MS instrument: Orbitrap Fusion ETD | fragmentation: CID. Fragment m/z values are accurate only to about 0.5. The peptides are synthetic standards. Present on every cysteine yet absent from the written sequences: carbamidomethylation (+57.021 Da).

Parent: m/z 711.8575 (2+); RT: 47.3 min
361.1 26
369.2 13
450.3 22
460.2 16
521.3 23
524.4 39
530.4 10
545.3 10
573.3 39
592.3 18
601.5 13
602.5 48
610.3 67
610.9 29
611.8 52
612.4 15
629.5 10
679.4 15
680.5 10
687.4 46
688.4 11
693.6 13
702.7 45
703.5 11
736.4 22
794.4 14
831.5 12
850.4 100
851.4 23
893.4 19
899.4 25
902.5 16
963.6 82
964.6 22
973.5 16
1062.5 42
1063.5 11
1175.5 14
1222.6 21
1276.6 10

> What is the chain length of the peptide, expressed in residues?
Its length is 11 residues.

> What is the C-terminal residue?
Lysine, written K.

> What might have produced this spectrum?
AECVLYYYLTK
Match confidence: very strong

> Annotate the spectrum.
850.4 (y6+), 963.6 (y7+), 611.8 (y9++), 687.4 (y5+), 702.7 (precursor-H2O++), 1062.5 (y8+), 524.4 (y4+), 573.3 (b5+), 361.1 (b3+), 899.4 (b7+), 851.4 (y6+ isotope), 964.6 (y7+ isotope), 736.4 (b6+), 1222.6 (y9+), 460.2 (b4+), 1175.5 (b9+), 1063.5 (y8+ isotope), 688.4 (y5+ isotope), 1276.6 (b10+)

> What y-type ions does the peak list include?
y4, y5, y6, y7, y8 and y9.

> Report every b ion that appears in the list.
b3, b4, b5, b6, b7, b9 and b10.

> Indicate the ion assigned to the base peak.
m/z 850.4 is due to y6+, that is, the last 6 residues (YYYLTK), charge 1+.

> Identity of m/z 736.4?
m/z: 736.4 | Ion: b6+ | Description: the first 6 residues (AECVLY), charge 1+